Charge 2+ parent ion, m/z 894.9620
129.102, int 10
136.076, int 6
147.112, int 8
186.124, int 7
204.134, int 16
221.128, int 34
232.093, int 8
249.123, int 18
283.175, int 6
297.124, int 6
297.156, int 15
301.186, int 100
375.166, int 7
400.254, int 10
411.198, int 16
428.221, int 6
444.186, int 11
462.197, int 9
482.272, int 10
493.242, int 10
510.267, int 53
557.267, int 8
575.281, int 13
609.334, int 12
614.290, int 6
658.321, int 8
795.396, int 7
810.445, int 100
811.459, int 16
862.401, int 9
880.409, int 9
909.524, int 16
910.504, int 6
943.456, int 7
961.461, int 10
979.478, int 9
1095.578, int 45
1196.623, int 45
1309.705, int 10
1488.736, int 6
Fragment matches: 301.186 -> y3, 810.445 -> y8, 510.267 -> int(PAQNV), 1095.578 -> y11, 1196.623 -> y12, 221.128 -> a2, 249.123 -> b2, 909.524 -> y9, 204.134 -> y2, 411.198 -> int(PAQN), 297.156 -> int(PAQ), 575.281 -> b6-H2O, 129.102 -> y1-H2O, 961.461 -> b10-H2O, 400.254 -> y4, 1309.705 -> y13, 880.409 -> b9, 862.401 -> b9-H2O, 462.197 -> b5-H2O, 979.478 -> b10, 232.093 -> int(SGS), 147.112 -> y1, 375.166 -> b4-H2O, 186.124 -> y2-H2O, 283.175 -> y3-H2O, 1488.736 -> b15
Putative peptide: TFSGSLTGEVPAQNVPGK
Est. probability: 99%
Modifications: none; Formula: C78H125N21O27; Monoisotopic mass: 1787.9054 Da; Error: +2.3 ppm; Matched intensity: 83%; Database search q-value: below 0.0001; Source protein: LOW QUALITY PROTEIN: apolipophorins-like (LOC103505251, A0A3Q0IJI9); Species: Diaphorina citri; Observed mass: 1787.909 Da

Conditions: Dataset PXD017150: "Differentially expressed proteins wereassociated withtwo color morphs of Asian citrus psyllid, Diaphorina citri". Derived from Diaphorina citri. The proteins had been digested by trypsin. MS used: Q Exactive.